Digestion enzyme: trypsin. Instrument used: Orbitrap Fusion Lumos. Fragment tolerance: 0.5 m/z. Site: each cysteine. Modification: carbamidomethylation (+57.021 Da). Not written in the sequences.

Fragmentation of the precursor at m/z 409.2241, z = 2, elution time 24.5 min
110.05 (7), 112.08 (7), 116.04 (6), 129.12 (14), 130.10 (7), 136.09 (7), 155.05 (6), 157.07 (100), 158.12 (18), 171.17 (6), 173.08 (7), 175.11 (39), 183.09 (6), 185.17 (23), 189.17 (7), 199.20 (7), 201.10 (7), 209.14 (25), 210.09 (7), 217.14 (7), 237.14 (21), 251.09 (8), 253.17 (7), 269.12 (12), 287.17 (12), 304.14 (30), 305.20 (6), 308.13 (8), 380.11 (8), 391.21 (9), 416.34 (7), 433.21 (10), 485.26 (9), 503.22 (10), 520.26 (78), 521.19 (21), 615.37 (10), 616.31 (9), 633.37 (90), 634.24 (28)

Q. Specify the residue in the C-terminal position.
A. Arginine [R].

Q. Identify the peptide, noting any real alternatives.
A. ALLSEER, probability 0.98

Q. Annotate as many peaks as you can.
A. a2 (157.07), y1 (175.11), b2 (185.17), y2-NH3 (287.17), y2 (304.14), y3 (433.21), y4-NH3 (503.22), y4 (520.26), y4 13C (521.19), y5-H2O or a6 (615.37), y5 (633.37), y5 13C (634.24)